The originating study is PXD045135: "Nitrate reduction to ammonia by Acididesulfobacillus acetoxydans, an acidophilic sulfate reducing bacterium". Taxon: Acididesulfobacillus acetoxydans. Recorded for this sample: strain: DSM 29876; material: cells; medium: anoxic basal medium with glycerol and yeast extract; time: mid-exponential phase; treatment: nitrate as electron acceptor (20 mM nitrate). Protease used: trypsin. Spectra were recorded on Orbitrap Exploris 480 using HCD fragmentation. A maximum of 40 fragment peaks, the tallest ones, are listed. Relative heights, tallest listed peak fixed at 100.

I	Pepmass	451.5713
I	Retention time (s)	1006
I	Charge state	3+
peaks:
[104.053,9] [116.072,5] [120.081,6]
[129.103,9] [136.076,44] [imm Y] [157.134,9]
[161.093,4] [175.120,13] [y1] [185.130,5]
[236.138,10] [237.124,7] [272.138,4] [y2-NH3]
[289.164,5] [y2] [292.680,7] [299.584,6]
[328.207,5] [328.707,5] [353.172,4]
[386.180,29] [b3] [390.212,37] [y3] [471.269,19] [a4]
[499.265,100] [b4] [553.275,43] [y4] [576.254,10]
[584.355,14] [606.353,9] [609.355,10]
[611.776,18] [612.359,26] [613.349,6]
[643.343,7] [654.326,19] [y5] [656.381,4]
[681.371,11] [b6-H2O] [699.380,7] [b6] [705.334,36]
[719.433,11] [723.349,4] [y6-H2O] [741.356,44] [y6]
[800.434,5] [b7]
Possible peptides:
* NRDLISTYTNR [confident]
Formula: C56H93N19O20
Theoretical neutral mass: 1351.6844 Da
Precursor error: +5.6 ppm
Explained intensity: 61%
Bonds covered: 8 of 10
Protein match: Malate dehydrogenase (Oxaloacetate-decarboxylating) (DEACI_2825, A0A8S0XCG2)
Position in protein: 50-60
Observed mass: 1351.692 Da
Residues the ladder does not order: N1-D3